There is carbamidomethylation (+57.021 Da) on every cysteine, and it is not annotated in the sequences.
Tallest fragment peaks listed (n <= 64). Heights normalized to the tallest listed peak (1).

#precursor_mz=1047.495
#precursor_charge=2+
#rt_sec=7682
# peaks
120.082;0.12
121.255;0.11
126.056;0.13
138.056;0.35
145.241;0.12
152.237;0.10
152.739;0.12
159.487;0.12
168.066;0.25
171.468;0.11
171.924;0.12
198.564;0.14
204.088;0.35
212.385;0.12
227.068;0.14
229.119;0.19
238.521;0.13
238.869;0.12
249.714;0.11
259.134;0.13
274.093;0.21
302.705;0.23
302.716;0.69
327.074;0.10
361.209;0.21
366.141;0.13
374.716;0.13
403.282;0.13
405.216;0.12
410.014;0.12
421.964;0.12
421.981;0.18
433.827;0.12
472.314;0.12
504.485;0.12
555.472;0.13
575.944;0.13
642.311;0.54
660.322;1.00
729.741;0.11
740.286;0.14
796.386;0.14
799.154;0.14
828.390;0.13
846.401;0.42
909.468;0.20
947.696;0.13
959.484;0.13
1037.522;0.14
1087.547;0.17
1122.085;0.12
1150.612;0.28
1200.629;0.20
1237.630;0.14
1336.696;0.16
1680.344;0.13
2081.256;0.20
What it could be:
1. VELS[Phospho]EQQLQLWPSDVDK | highly likely, 90%
Monoisotopic mass: 2092.9718 Da
Intensity explained: 37%
Bond coverage: 7 of 16
Protein match: 2',3'-cyclic-nucleotide 3'-phosphodiesterase (CNP, P09543)
Neutral mass: 2092.975 Da
Order not fixed by the main ion series: V1-E2, L3-Q7, P12-D14, V15-K17
Peak labels:
361.209,y3+
660.322,y6+
846.401,y7+
959.484,y8+
1087.547,y9+
1200.629,y10+
229.119,b2+
642.311,y6-H2O+
828.390,y7-H2O+
796.386,b7-H3PO4+
909.468,b8-H3PO4+
1037.522,b9-H3PO4+
1150.612,b10-H3PO4+
1336.696,b11-H3PO4+

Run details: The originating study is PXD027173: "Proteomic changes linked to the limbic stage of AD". The specimen is from Homo sapiens. Recorded for this sample: material: brain tissue, perirhinal cortex; clinical group: Alzheimer's disease (Braak stage III-IV); extract: Fe(III)-IMAC phosphopeptide enrichment. Cleaved with trypsin. The mass spectrometer used was Q Exactive HF, with HCD as the fragmentation method.